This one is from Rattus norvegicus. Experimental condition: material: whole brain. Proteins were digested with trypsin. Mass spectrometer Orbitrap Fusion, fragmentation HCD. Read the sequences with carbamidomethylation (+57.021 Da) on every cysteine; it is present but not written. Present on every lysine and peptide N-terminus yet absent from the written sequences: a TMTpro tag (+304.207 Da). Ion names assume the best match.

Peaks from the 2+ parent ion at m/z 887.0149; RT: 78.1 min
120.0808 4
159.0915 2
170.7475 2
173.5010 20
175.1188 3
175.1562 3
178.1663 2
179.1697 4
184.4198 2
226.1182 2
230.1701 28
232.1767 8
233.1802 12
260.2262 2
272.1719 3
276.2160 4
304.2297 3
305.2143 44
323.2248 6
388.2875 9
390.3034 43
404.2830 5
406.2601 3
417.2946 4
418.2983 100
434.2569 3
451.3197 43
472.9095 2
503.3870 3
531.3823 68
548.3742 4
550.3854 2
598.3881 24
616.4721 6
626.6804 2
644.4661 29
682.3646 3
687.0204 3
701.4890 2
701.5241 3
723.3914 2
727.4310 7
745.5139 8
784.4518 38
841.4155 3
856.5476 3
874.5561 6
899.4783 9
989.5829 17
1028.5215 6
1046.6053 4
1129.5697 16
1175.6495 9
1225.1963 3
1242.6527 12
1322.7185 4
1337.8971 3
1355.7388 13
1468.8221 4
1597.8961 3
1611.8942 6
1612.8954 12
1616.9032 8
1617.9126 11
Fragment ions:
451.3197 → y1
598.3881 → y2
727.4310 → y3
784.4518 → y4
899.4783 → y5
1028.5215 → y6
1129.5697 → y7
1242.6527 → y8
1355.7388 → y9
418.2983 → b1
531.3823 → b2
644.4661 → b3
745.5139 → b4
874.5561 → b5
989.5829 → b6
1046.6053 → b7
1175.6495 → b8
1322.7185 → b9
856.5476 → b5-H2O
390.3034 → a1
503.3870 → a2
616.4721 → a3
120.0808 → F immonium
305.2143 → intact tag
Match: IIITEDGEFK
ID confidence: confident
Other contenders: none
Monoisotopic mass: 1772.0217 Da
Mass error: -3.6 ppm
Share of listed intensity explained: 72%
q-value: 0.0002
Order taken from the database: none